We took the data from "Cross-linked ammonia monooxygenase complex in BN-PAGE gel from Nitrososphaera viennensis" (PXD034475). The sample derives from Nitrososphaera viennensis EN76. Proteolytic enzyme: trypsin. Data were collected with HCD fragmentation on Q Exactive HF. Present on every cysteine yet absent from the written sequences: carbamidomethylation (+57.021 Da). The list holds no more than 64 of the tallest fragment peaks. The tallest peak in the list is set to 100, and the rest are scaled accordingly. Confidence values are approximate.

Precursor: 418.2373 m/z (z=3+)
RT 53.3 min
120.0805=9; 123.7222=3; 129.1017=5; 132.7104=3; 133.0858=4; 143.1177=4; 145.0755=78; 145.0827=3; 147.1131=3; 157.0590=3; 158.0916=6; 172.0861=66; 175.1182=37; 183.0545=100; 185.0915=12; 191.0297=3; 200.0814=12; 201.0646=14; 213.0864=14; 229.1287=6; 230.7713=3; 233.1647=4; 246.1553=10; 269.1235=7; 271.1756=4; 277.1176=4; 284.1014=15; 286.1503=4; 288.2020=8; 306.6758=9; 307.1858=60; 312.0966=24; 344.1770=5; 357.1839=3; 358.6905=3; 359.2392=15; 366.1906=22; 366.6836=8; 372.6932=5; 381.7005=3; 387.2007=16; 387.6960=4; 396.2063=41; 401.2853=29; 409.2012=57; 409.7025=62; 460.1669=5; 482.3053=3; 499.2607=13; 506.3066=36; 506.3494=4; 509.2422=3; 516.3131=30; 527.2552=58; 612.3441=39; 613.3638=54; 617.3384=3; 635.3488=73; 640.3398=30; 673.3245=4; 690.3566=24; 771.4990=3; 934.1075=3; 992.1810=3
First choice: ERPSGIPDILR
P(correct): 99%
Modified residues: none
Elemental formula: C54H93N17O17
Theoretical neutral mass: 1251.6935 Da
Matched intensity: 32%
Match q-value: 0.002
From protein: Putative DNA repair nuclease XPF (xpf, A0A060HF06)
Position in protein: 11-21
Species: Nitrososphaera viennensis
Order not fixed by the main ion series: E1-R2, P3-G5
Peak labels: 158.0916 is y1-NH3+ | 175.1182 is y1+ | 269.1235 is b2-NH3+ | 271.1756 is y2-NH3+ | 286.1503 is b2+ | 288.2020 is y2+ | 307.1858 is y5++ | 401.2853 is y3+ | 499.2607 is a5+ | 509.2422 is b5-H2O+ | 516.3131 is y4+ | 527.2552 is b5+ | 612.3441 is a6+ | 613.3638 is y5+ | 640.3398 is b6+